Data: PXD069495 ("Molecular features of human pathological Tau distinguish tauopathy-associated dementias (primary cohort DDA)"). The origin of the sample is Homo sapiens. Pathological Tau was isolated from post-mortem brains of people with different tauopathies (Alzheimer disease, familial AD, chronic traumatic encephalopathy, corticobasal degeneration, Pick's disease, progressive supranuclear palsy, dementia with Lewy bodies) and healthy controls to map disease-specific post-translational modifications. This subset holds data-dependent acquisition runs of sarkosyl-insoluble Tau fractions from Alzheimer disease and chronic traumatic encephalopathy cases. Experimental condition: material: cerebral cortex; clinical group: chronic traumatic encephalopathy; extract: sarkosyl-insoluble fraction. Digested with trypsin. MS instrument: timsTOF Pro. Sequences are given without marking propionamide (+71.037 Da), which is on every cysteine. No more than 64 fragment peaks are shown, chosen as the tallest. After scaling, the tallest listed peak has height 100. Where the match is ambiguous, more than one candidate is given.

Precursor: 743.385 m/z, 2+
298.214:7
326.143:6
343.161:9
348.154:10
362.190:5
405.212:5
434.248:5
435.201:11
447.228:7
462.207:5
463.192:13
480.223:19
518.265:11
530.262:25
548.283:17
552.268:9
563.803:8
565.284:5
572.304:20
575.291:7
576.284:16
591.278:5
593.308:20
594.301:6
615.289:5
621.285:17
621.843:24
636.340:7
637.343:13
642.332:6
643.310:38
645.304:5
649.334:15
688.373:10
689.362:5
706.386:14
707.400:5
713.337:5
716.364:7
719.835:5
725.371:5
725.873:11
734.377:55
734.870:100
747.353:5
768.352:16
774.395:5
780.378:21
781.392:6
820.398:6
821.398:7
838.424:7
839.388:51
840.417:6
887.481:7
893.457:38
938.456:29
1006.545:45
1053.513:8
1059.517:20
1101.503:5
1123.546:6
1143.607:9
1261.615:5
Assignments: 434.248 is y3 | 548.283 is y4 | 649.334 is y5 | 780.378 is y6 | 893.457 is y7 | 447.228 is y7++ | 1006.545 is y8 | 1143.607 is y9 | 572.304 is y9++ | 621.843 is y10++ | 343.161 is b3 | 480.223 is b4 | 593.308 is b5 | 706.386 is b6 | 462.207 is b4-H2O | 463.192 is b4-NH3 | 575.291 is b5-H2O | 576.284 is b5-NH3 | 688.373 is b6-H2O | 689.362 is b6-NH3 | 820.398 is b7-NH3 | 734.377 is precursor-H2O++ | 734.870 is precursor-NH3++
Candidate peptides:
1) QDVHLLMTNCIK, 99%
Formula: C63H108N18O19S2; Theoretical neutral mass: 1484.7480 Da; Explained intensity: 53%; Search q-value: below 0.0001; From protein: AP-1 complex subunit gamma-1 (AP1G1, O43747); Species: Homo sapiens; Neutral mass: 1484.755 Da